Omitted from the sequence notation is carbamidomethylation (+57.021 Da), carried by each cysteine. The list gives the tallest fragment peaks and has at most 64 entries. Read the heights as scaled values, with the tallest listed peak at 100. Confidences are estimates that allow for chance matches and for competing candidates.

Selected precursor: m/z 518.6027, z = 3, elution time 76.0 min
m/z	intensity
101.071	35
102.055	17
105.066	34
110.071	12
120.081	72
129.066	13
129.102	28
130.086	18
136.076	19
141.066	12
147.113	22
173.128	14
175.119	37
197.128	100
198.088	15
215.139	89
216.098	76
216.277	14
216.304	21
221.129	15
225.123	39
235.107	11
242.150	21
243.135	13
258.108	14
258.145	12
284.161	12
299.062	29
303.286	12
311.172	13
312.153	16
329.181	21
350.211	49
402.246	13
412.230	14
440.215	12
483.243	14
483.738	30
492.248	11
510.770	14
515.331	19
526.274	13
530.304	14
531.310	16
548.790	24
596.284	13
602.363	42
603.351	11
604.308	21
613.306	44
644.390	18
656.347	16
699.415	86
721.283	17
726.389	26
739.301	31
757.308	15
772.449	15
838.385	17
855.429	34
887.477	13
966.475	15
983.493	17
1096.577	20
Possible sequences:
* ELSQLQELSNHQK	high
Modifications: none; Elemental formula: C65H108N20O24; Calculated monoisotopic mass: 1552.7845 Da; Precursor error: +1.1 ppm; Cleavages seen: 9 of 12; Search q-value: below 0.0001; Source protein: Kinesin heavy chain isoform 5C (KIF5C, O60282); Organism: Homo sapiens; Residues the ladder does not order: E1-L2, S3-Q4, H11-Q12
Ion assignments:
101.071 → imm Q
102.055 → a1
110.071 → imm H
129.102 → y1-H2O
130.086 → y1-NH3
147.113 → y1
215.139 → a2
225.123 → b2-H2O
243.135 → b2
258.145 → y2-NH3
311.172 → internal LSQ-H2O
312.153 → b3-H2O
329.181 → internal LSQ
412.230 → y3
440.215 → b4-H2O
483.243 → y8-H2O++
483.738 → y8-NH3++
492.248 → y8++
526.274 → y4
548.790 → y9++
596.284 → y5-NH3
604.308 → y10-NH3++
613.306 → y5
726.389 → y6
855.429 → y7
966.475 → y8-NH3
983.493 → y8
1096.577 → y9
Probably mixed in: GTEHSGSTVPSILNR, 3+, precursor 518.93. Ions: y1 175.119, y3 402.246, y4 515.331, y5 602.363, y6 699.415, b8 757.308

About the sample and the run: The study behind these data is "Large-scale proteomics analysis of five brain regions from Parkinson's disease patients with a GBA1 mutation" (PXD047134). Material from Homo sapiens was analysed. The sample: material: brain tissue; clinical group: idiopathic Parkinson's disease. Protease: trypsin. The instrument in this experiment was Q Exactive HF; ions were fragmented by HCD.